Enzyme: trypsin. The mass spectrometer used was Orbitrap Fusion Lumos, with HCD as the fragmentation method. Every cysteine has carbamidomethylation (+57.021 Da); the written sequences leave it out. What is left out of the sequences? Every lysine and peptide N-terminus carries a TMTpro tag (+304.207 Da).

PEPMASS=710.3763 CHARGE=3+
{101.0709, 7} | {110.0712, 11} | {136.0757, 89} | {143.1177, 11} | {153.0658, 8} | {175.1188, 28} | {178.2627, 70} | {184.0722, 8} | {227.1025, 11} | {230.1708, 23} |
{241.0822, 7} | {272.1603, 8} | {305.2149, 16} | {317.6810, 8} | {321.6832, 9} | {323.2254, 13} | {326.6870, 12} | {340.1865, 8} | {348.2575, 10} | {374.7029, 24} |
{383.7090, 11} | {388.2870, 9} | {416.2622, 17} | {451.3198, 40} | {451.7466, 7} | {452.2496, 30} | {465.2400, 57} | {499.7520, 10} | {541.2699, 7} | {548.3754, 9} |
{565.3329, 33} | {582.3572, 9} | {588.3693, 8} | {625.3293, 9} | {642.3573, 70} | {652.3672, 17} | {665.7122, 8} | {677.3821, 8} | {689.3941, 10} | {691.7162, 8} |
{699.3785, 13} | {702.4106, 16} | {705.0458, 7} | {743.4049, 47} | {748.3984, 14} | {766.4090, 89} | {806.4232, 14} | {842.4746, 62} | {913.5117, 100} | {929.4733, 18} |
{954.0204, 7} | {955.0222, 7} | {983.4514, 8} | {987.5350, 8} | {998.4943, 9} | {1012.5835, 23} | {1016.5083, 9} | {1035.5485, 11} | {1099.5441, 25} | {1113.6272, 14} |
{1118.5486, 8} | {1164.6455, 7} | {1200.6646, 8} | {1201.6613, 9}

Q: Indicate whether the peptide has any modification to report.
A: Yes, the peptide bears oxidation on M1.

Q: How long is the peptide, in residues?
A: It contains 16 residues.

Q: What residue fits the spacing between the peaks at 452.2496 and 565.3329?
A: Between the peaks lies a gap of 113.0833, matching leucine or isoleucine (L/I), for which the residue mass is 113.0841.

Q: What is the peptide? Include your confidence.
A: M(+15.99)LSNYSTVAVTPEIQR
Probability: 0.90

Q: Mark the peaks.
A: 175.1188 [y1] | 416.2622 [y3] | 642.3573 [y5] | 321.6832 [y5^2+] | 743.4049 [y6] | 842.4746 [y7] | 913.5117 [y8] | 1012.5835 [y9] | 1113.6272 [y10] | 1200.6646 [y11] | 452.2496 [b1] | 565.3329 [b2] | 652.3672 [b3] | 766.4090 [b4] | 929.4733 [b5] | 1016.5083 [b6] | 625.3293 [y5-17] | 588.3693 [b3-64] | 702.4106 [b4-64] | 748.3984 [b4-18] | 998.4943 [b6-18] | 1099.5441 [b7-18] | 227.1025 [internal-PE] | 272.1603 [internal-TVA] | 340.1865 [internal-PEI] | 101.0709 [Imm-Q] | 136.0757 [Imm-Y] | 305.2149 [intact tag] | 1201.6613 [y11 13C]

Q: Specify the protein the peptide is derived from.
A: Nebulette (Nebl, B7ZCI2), residues 567 to 582.

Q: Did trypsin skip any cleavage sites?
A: Zero missed sites.